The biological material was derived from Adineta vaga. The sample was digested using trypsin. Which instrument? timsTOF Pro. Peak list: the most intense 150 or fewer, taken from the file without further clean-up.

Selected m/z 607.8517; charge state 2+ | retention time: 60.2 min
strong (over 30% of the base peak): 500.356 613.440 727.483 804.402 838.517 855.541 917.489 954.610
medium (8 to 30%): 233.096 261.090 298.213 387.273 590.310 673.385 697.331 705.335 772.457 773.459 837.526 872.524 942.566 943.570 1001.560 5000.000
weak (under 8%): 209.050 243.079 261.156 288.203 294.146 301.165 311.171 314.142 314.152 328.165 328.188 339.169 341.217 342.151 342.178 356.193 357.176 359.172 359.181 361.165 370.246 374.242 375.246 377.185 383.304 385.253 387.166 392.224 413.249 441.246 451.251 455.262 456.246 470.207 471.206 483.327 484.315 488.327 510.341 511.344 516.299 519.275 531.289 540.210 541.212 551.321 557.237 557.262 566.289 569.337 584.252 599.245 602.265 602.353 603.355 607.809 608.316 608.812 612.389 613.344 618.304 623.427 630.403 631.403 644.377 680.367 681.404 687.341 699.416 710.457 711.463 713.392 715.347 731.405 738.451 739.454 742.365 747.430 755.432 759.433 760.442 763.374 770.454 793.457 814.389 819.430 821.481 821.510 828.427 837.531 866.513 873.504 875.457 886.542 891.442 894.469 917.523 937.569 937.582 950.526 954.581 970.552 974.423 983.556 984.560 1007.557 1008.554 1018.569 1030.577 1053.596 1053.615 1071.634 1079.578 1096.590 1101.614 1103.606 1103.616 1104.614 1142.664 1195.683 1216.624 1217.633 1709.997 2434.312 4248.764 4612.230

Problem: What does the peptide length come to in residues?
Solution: 10 residues long.

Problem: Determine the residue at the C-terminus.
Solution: R, arginine.

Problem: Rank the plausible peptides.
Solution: EMVQNIIVLR
Chance of being right: 99%

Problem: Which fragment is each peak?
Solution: 233.10 -> a(2); 243.08 -> b(2)-H2O; 261.09 -> b(2); 288.20 -> y(2); 341.22 -> int(NII); 342.15 -> b(3)-H2O; 342.18 -> int(VQN); 356.19 -> int(QNI); 370.25 -> y(3)-NH3; 387.27 -> y(3); 455.26 -> int(VQNI); 470.21 -> b(4)-H2O; 471.21 -> b(4)-H2O 13C; 483.33 -> y(4)-NH3; 500.36 -> y(4); 584.25 -> b(5)-H2O; 602.27 -> b(5); 613.44 -> y(5); 697.33 -> b(6)-H2O; 710.46 -> y(6)-NH3; 711.46 -> y(6)-NH3 13C; 715.35 -> b(6); 727.48 -> y(6); 828.43 -> b(7); 838.52 -> y(7)-NH3; 855.54 -> y(7); 937.58 -> y(8)-NH3; 954.61 -> y(8)
Apparently also in the isolation window: AAQGLVADLLNK/2 at m/z 606.85, with 261.16 -> y(2); 374.24 -> y(3); 441.25 -> b(5); 602.35 -> y(5); 673.39 -> y(6); 772.46 -> y(7); 942.57 -> y(9)